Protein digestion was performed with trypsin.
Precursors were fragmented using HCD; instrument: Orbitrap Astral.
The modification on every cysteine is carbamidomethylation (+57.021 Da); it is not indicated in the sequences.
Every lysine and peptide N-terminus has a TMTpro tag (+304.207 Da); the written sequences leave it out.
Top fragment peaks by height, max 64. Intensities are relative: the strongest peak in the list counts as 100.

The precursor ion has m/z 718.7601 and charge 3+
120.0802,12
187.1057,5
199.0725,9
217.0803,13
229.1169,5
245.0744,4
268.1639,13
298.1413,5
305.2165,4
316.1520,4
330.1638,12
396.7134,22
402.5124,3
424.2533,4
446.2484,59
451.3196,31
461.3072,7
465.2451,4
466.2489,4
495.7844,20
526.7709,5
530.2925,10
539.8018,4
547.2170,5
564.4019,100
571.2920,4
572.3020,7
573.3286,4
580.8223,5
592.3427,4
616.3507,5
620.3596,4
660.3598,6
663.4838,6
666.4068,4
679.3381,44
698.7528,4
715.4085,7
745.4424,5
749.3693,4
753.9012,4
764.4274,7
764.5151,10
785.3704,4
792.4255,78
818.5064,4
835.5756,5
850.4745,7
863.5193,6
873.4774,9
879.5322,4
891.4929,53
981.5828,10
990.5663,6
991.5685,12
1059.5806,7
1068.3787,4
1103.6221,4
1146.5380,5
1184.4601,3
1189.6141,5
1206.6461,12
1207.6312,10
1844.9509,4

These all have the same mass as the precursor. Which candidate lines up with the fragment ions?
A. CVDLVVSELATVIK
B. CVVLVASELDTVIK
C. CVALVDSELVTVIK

CVDLVVSELATVIK, choice A.

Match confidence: secure, 99%
What each peak is: internal-VS (187.1057); internal-SE-H2O (199.0725); internal-SE (217.0803); internal-DL (229.1169); internal-VSE-H2O (298.1413); cleaved tag (305.2165); internal-VSE (316.1520); internal-SEL (330.1638); y1 (451.3196); b1 (465.2451); y2 (564.4019); y3 (663.4838); b3 (679.3381); a4 (764.4274); y4 (764.5151); b4 (792.4255); b5-H2O (873.4774); b5 (891.4929); b6 (990.5663); b7-H2O (1059.5806); b8 (1206.6461)